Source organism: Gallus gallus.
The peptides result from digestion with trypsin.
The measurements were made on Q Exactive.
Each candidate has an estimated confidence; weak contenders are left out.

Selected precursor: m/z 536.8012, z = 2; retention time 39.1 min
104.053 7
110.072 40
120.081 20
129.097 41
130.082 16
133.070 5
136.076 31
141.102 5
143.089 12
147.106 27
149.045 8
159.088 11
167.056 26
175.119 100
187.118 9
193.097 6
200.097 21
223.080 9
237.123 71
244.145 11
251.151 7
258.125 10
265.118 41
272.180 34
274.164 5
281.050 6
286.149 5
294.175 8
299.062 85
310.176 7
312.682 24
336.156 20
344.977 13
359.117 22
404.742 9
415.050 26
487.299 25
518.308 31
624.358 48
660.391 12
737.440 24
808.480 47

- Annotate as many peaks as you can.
  y1+ 175.119
y4+ 487.299
y5+ 624.358
y5++ 312.682
y6+ 737.440
y7+ 808.480
y7++ 404.742
b2+ 265.118
b3+ 336.156
a2+ 237.123
internal LH 251.151
imm H 110.072
imm Y 136.076

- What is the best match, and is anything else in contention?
  TYALHQALR [0.98]

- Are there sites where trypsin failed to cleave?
  Zero missed sites.